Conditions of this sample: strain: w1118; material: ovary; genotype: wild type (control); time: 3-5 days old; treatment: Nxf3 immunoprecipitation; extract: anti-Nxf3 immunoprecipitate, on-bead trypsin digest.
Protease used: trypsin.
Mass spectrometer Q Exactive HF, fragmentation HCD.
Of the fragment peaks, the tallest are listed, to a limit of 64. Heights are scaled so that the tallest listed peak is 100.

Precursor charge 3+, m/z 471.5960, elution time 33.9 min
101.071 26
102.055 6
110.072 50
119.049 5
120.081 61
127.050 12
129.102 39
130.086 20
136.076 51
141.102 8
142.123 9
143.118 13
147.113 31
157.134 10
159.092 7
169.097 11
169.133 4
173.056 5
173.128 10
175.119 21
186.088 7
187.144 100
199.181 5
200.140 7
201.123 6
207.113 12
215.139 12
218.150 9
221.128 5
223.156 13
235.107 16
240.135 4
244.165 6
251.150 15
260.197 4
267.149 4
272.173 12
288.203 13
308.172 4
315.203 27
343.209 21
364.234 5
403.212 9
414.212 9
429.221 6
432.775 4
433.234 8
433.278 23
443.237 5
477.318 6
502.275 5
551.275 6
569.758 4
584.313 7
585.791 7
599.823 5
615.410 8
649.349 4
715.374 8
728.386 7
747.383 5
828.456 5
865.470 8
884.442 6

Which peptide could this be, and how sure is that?
- TIYAVHIYHPAK (0.99)

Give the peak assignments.
imm(H) 110.072, y1-H2O 129.102, y1-NH3 130.086, imm(Y) 136.076, y1 147.113, a2 187.144, y2-H2O 200.140, y2-NH3 201.123, b2 215.139, y2 218.150, AVH internal 308.172, y3 315.203, HIY internal 414.212, y7 2+ 433.234, HIYH internal 551.275, y10 2+ 599.823, y7 865.470

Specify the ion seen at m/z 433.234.
The peak at m/z 433.234 is y7 2+: the last 7 residues (HIYHPAK), charge 2+.